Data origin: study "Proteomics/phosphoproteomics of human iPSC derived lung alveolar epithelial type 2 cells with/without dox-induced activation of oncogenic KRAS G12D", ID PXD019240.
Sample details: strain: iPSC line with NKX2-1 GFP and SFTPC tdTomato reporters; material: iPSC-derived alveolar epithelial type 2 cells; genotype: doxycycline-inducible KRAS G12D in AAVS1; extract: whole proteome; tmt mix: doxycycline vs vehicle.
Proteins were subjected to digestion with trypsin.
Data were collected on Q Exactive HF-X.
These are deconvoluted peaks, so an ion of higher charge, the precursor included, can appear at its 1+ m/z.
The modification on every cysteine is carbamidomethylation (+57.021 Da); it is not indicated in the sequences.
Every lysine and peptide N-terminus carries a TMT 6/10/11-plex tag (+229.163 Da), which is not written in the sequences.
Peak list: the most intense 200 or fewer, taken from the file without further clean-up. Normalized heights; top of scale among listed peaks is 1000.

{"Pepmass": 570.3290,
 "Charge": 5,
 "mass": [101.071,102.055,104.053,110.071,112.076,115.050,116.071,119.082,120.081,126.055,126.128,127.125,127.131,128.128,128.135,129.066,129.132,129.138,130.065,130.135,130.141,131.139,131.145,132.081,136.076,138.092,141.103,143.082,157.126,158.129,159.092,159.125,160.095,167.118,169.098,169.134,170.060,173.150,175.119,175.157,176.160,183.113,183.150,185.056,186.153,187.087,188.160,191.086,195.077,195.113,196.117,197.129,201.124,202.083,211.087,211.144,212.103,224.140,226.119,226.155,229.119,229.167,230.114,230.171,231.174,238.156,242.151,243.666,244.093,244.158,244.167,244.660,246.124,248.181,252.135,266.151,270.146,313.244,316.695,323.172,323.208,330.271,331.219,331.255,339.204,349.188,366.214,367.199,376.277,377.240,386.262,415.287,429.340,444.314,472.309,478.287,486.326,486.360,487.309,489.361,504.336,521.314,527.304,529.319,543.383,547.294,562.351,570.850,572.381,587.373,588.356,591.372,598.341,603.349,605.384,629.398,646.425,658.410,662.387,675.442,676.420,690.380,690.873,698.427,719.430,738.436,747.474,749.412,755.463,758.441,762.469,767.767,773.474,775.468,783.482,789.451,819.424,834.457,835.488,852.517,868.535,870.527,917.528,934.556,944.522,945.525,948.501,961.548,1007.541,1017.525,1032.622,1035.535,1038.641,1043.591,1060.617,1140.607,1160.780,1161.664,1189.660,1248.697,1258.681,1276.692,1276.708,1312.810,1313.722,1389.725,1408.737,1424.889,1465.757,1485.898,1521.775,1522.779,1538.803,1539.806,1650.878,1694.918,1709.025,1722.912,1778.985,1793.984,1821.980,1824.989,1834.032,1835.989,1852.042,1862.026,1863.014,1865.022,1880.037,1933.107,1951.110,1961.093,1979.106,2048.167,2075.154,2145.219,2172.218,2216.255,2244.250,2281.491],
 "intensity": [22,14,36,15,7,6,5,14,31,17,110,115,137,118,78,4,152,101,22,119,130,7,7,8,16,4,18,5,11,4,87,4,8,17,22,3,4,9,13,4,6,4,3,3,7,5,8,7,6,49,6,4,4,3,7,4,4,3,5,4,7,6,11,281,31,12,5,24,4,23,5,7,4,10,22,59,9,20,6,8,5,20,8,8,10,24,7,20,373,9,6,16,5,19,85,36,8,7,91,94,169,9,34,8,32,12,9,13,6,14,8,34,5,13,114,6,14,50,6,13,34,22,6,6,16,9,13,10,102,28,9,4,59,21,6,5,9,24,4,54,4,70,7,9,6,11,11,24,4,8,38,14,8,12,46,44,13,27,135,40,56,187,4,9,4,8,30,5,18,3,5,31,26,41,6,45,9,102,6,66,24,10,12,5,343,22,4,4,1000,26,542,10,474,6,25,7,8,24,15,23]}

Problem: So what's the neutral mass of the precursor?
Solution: Computed: 2846.609 Da. Method: (m/z − 1.00728) × 5.

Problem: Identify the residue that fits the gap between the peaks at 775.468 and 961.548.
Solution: The residue mass of tryptophan (W) is 186.079, which matches the gap of 186.080.

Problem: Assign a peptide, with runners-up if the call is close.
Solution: {"FLREWVESMGGKVPPATQK": "99%"}

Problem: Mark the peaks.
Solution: y1 at 376.277; y2 at 504.336; y3 at 605.384; y4 at 676.420; y5 at 773.474; y6 at 870.527; b1 at 377.240; b3 at 646.425; b4 at 775.468; b5 at 961.548; b6 at 1060.617; b7 at 1189.660; b8 at 1276.692; b11 at 1521.775; b14 at 2075.154; b15 at 2172.218; y2-H2O at 486.326; y2-NH3 at 487.309; y2-NH3++ at 244.158; y3-H2O at 587.373; y3-NH3 at 588.356; y4-H2O at 658.410; y5-H2O at 755.463; y6-H2O at 852.517; b2-H2O at 472.309; b3-NH3 at 629.398; b4-NH3 at 758.441; b5-NH3 at 944.522; b6-NH3 at 1043.591; b8-H2O at 1258.681; b9-H2O at 1389.725; b13-NH3 at 1961.093; a4 at 747.474; a6 at 1032.622; a7 at 1161.664; a8 at 1248.697; int PAT-H2O at 252.135; int PPA at 266.151; int PAT at 270.146; int PPAT at 367.199; int MGGK at 603.349; Q immonium at 101.071; E immonium at 102.055; M immonium at 104.053; F immonium at 120.081; W immonium at 159.092; cleaved tag at 230.171; tag reporter at 126.128; tag reporter at 127.125; tag reporter at 127.131; tag reporter at 128.128; tag reporter at 128.135; tag reporter at 129.132; tag reporter at 129.138; tag reporter at 130.135; tag reporter at 130.141; tag reporter at 131.139; tag reporter at 131.145; W immonium M+1 at 160.095; cleaved tag M+1 at 231.174; y2-NH3++ M+1 at 244.660